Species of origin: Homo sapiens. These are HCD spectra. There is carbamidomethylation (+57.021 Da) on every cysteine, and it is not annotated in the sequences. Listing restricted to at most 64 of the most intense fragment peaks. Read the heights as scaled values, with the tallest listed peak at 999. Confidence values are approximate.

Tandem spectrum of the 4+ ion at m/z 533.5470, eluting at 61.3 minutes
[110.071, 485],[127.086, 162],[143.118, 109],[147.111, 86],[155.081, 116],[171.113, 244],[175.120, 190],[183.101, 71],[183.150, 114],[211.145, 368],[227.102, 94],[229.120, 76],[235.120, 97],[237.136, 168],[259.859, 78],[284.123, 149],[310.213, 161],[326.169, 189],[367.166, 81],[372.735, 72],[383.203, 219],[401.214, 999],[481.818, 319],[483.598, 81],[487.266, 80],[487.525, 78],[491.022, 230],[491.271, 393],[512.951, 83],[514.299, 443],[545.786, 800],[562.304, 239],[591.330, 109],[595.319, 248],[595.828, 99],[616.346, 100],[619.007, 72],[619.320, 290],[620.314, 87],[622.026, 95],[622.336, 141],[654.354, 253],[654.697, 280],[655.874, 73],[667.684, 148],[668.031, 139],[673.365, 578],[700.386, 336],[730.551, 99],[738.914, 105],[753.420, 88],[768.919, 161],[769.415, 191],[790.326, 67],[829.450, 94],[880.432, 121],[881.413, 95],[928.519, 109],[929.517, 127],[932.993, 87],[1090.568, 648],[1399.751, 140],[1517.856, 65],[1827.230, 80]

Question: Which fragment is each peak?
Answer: {"imm H": 110.071, "int GP-CO": 127.086, "a2": 143.118, "int GP": 155.081, "b2": 171.113, "y1": 175.120, "int PL-CO": 183.150, "int PL": 211.145, "int PE": 227.102, "int EV": 229.120, "int HP": 235.120, "int VH": 237.136, "int GPE": 284.123, "int PLV": 310.213, "int PEV": 326.169, "y6++": 383.203, "y3": 401.214, "y17++++": 491.022, "y17++++ M+1": 491.271, "y13+++": 512.951, "y4": 514.299, "y9++": 545.786, "y10++": 595.319, "y17+++": 654.354, "y18+++": 673.365, "y12++": 700.386, "y13++": 768.919, "y13++ M+1": 769.415, "b8": 829.450, "y7": 880.432, "y9": 1090.568, "y12": 1399.751}

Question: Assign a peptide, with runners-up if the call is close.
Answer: IGPEVVHPLVPLDNHIPER [firm]